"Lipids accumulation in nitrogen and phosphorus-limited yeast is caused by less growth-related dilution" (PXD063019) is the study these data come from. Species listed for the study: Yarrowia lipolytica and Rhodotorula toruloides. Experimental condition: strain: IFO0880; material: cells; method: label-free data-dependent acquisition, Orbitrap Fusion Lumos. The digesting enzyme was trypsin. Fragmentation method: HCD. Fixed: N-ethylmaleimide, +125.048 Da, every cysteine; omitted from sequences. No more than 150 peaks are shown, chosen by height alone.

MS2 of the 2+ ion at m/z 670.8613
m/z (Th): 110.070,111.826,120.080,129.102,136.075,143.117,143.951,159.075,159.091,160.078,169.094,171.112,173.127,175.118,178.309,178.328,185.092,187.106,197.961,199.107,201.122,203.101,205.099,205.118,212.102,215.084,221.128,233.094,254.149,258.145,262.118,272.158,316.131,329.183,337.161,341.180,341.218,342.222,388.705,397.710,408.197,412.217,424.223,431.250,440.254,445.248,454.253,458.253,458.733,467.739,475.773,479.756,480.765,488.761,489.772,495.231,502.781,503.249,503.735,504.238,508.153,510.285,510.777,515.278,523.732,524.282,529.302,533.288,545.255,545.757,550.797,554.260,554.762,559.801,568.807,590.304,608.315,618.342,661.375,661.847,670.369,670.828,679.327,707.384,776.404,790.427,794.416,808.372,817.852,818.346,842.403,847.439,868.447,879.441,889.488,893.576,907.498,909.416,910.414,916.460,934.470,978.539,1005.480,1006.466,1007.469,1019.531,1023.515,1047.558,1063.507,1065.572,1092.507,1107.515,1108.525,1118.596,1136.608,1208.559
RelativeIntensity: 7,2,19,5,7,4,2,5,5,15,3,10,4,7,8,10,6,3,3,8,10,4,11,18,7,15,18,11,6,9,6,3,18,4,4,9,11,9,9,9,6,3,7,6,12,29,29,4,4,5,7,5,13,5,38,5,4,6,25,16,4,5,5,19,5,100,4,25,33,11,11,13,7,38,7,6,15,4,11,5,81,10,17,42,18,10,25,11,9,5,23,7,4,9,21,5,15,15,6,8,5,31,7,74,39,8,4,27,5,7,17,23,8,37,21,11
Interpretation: AQHASLVSLASAVS
Est. probability: 0.99
Modified residues: none | Molecular formula: C57H97N17O20 | Calculated monoisotopic mass: 1339.7096 Da | Precursor mass error: -1.1 ppm | Residues whose order the peaks leave open: A1-H3
Annotated peaks:
| m/z | ion |
|---|---|
| 205.118 | y2 |
| 337.161 | b3 |
| 408.197 | b4 |
| 495.231 | b5 |
| 608.315 | b6 |
| 707.384 | b7 |
| 794.416 | b8 |
| 397.710 | b8++ |
| 907.498 | b9 |
| 454.253 | b9++ |
| 978.539 | b10 |
| 489.772 | b10++ |
| 1065.572 | b11 |
| 533.288 | b11++ |
| 1136.608 | b12 |
| 568.807 | b12++ |
| 618.342 | b13++ |
| 187.106 | y2-H2O |
| 258.145 | y3-H2O |
| 529.302 | y6-H2O |
| 590.304 | b6-H2O |
| 776.404 | b8-H2O |
| 388.705 | b8-H2O++ |
| 889.488 | b9-H2O |
| 445.248 | b9-H2O++ |
| 480.765 | b10-H2O++ |
| 1047.558 | b11-H2O |
| 524.282 | b11-H2O++ |
| 1118.596 | b12-H2O |
| 559.801 | b12-H2O++ |
| 143.117 | internal AV-CO |
| 159.075 | internal AS |
| 171.112 | internal AV |
| 173.127 | internal SL-CO |
| 201.122 | internal SL |
| 254.149 | internal ASL-H2O |
| 272.158 | internal ASL |
| 329.183 | internal ASAV |
| 110.070 | imm(H) |